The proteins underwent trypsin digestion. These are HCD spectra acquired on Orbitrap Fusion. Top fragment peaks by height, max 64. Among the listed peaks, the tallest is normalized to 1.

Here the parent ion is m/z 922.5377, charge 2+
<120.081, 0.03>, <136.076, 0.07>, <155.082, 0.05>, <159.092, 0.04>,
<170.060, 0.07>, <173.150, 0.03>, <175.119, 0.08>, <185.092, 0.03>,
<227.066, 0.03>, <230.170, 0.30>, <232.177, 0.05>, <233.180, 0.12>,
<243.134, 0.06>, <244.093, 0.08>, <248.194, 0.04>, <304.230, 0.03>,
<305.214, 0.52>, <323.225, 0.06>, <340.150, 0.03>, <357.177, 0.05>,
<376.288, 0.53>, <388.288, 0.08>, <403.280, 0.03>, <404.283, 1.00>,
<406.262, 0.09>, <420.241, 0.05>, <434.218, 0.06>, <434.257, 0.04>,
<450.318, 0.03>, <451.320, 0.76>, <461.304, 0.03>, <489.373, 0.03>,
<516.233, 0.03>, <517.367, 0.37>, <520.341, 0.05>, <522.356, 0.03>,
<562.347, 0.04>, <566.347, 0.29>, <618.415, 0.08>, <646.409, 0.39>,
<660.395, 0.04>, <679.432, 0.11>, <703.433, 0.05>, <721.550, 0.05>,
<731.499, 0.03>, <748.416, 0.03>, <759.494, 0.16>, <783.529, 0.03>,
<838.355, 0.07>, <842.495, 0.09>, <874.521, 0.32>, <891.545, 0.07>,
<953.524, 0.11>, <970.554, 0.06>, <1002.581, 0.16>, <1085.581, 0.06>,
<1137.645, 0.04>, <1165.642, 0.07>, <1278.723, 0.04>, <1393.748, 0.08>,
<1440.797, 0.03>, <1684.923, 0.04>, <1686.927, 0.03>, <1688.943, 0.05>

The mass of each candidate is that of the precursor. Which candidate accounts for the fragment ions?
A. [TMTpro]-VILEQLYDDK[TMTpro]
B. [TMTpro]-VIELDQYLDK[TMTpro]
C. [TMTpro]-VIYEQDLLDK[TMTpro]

[TMTpro]-VIELDQYLDK[TMTpro], labeled B. Matches among the b and y ions: 9 for A, 16 for B and 9 for C.

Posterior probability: 0.99
Peak assignments: 451.320 y(1); 566.347 y(2); 679.432 y(3); 842.495 y(4); 970.554 y(5); 1085.581 y(6); 1440.797 y(9); 404.283 b(1); 517.367 b(2); 646.409 b(3); 759.494 b(4); 874.521 b(5); 1002.581 b(6); 1165.642 b(7); 1278.723 b(8); 1393.748 b(9); 953.524 y(5)-NH3; 376.288 a(1); 489.373 a(2); 618.415 a(3); 731.499 a(4); 1137.645 a(7); 243.134 internal-IE; 244.093 internal-DQ; 357.177 internal-LDQ; 136.076 Y immonium; 305.214 cleaved tag